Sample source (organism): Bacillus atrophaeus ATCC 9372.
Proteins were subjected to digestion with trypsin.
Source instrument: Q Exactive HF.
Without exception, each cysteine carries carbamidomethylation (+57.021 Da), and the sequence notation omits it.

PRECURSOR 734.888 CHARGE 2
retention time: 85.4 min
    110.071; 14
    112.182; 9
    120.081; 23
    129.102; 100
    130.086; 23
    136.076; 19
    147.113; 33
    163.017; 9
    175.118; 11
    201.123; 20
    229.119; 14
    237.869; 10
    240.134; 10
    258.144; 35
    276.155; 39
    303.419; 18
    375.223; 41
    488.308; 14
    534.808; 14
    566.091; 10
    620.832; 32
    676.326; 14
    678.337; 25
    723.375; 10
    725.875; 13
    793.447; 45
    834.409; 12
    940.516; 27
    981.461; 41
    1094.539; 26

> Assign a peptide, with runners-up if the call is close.
1. IDGDKFSAFIVEK, probability 0.99

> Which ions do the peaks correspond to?
imm(F): 120.081
y1-H2O: 129.102
y1-NH3: 130.086
y1: 147.113
a2: 201.123
b2: 229.119
a3: 258.144
y2: 276.155
y3: 375.223
y4: 488.308
y9(2+): 534.808
y11(2+): 620.832
b6: 676.326
y12(2+): 678.337
prec-H2O(2+): 725.875
y7: 793.447
b8: 834.409
y8: 940.516
b9: 981.461
b10: 1094.539

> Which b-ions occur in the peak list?
b2, b6, b8, b9 and b10.